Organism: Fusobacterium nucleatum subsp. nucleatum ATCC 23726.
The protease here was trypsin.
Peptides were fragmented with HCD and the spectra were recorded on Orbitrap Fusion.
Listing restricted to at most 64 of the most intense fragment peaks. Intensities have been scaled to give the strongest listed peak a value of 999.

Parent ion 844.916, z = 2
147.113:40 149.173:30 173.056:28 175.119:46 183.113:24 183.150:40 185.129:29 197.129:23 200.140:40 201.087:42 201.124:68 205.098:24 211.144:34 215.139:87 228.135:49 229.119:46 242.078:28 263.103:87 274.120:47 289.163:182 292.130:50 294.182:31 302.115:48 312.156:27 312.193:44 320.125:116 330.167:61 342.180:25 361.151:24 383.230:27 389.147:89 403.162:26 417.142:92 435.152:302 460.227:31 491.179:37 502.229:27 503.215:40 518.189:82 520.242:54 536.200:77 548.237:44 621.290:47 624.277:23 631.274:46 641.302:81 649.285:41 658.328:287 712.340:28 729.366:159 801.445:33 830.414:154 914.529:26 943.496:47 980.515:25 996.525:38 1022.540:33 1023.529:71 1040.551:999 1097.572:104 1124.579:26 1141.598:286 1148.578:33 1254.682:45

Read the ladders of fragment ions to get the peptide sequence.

Neutral mass 1687.817 Da (precursor m/z 844.916, 2+).

y ions, from the C-terminus, starting at water plus a proton (19.018):
y1 175.119: +156.101 = R
y2 289.163: +114.044 = N
y4 460.227: +171.064 = tentatively G + N, order unknown
y6 658.328: +198.101 = tentatively P + T, order unknown
y7 729.366: +71.038 = A
y8 830.414: +101.048 = T
y9 943.496: +113.082 = L/I
y10 1040.551: +97.055 = P
y11 1141.598: +101.047 = T
y12 1254.682: +113.084 = L/I
Spacing between the final y ion and MH+: 434.14 = residues left unassigned

b-ion series, N-terminus onward, starting at 1.007 (a proton):
b2 173.056: +172.049 = tentatively D + G, order unknown
b3 320.125: +147.069 = F
b4 435.152: +115.027 = D
b5 548.237: +113.085 = L/I
b6 649.285: +101.048 = T

That gives <gap 172.049>FDLTPLTA<gap 198.101><gap 171.064>NR; these steps do not settle the rest. Any L could be I.

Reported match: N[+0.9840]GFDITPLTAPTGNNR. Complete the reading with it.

The gap of 172.049 is N[+0.9840]G, calculated 172.048.
The gap of 198.101 is PT, calculated 198.100.
The gap of 171.064 is GN, calculated 171.064.
Calculated mass 1687.817 Da; observed 1687.817 Da.

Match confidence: secure
What each peak is: 175.12 [y(1) +R], 289.16 [y(2) +N], 460.23 [y(4) +GN], 658.33 [y(6) +PT], 729.37 [y(7) +A], 830.41 [y(8) +T], 943.50 [y(9) +L], 1040.55 [y(10) +P], 1141.60 [y(11) +T], 1254.68 [y(12) +I], 173.06 [b(2) +N[+0.9840]G], 320.13 [b(3) +F], 435.15 [b(4) +D], 548.24 [b(5) +I], 649.29 [b(6) +T], 641.30 [y(6)-NH3], 712.34 [y(7)-NH3], 1022.54 [y(10)-H2O], 1023.53 [y(10)-NH3], 1124.58 [y(11)-NH3], 302.12 [b(3)-H2O], 417.14 [b(4)-H2O], 631.27 [b(6)-H2O], 292.13 [a(3)], 520.24 [a(5)], 621.29 [a(6)], 183.15 [internal-PL-CO], 197.13 [internal-IT-H2O], 201.12 [internal-DI-CO], 205.10 [internal-GF], 211.14 [internal-PL], 215.14 [internal-IT], 229.12 [internal-DI], 263.10 [internal-FD], 294.18 [internal-ITP-H2O], 312.16 [internal-DIT-H2O], 312.19 [internal-ITP], 330.17 [internal-DIT], 383.23 [internal-PLTA]